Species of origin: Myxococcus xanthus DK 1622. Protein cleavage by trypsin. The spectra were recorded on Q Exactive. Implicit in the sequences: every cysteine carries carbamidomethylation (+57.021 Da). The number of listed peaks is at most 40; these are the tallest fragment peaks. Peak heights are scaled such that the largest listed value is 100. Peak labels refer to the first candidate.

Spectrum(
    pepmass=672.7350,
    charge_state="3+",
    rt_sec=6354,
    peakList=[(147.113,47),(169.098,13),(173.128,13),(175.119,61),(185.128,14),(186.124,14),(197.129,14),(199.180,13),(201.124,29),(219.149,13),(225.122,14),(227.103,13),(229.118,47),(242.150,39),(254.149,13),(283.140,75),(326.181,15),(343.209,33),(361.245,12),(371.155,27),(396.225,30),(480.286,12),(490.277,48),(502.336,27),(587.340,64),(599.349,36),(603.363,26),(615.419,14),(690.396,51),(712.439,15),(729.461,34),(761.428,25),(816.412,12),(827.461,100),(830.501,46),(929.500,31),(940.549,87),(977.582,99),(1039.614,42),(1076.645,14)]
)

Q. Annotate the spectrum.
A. 147.113 y1+ | 186.124 GK internal | 201.124 LD-CO internal | 229.118 LD internal | 242.150 QI internal | 480.286 y9-H2O++ | 502.336 y5+ | 599.349 b6+ | 615.419 y6+ | 712.439 b7+ | 729.461 y7+ | 827.461 b8+ | 830.501 y8+ | 940.549 b9+ | 977.582 y9+ | 1039.614 b10+ | 1076.645 y10+

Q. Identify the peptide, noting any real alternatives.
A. KSAAQILDIVFTNIGKAVK (0.99)

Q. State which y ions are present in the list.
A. y1, y5, y6, y7, y8, y9 and y10.

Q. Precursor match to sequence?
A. Compared with the calculated m/z (672.7332), the error amounts to +2.6 ppm.